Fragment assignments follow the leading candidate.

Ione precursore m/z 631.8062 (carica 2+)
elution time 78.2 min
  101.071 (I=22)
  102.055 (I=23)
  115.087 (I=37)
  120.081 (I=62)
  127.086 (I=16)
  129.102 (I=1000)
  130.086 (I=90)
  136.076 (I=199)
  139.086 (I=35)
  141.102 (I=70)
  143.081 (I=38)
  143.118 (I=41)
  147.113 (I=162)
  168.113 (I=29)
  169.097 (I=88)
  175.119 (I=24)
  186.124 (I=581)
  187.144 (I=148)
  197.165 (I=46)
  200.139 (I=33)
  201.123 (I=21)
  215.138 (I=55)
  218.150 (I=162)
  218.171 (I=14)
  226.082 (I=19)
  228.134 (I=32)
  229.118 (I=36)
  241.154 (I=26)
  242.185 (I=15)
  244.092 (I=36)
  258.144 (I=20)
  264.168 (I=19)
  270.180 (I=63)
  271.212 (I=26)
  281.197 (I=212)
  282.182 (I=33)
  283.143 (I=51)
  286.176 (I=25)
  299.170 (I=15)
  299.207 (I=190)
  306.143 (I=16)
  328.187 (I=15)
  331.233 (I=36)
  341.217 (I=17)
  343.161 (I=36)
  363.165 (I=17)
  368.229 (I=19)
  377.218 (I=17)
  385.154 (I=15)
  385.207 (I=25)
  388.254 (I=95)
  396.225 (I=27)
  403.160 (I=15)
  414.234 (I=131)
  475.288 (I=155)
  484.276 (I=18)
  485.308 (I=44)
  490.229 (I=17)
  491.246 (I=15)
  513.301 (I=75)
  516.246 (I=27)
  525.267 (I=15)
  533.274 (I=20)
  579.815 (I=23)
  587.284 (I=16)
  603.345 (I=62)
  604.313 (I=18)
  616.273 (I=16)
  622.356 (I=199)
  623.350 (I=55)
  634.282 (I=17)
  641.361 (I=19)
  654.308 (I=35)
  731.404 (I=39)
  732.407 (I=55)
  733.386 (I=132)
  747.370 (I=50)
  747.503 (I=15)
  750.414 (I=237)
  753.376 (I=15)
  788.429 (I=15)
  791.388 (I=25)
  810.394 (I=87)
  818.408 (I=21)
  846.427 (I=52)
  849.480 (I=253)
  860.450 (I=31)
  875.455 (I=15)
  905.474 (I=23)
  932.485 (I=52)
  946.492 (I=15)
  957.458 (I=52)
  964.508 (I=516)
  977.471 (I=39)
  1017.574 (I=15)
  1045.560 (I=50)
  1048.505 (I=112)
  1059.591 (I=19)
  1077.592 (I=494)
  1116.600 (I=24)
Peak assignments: 147.113 y1 +K | 218.150 y2 +A | 491.246 y4 +D(cam)T | 654.308 y5 +Y | 753.376 y6 +V | 810.394 y7 +G | 957.458 y8 +F | 143.081 b2 +AA | 306.143 b3 +Y | 129.102 y1-H2O | 130.086 y1-NH3 | 200.139 y2-H2O | 201.123 y2-NH3 | 587.284 y10-H2O 2+ | 115.087 a2 | 120.081 Imm-F | 136.076 Imm-Y
Call: AAYFGVYD(cam)TAK
Assignment confidence: low, 40%
Other contenders: none in contention

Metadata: Material from Mus musculus was analysed. Sample details: genotype: wild type; material: bladder; extract: integral membrane fraction (carbonate-extracted); time: adult. Cleaved with trypsin.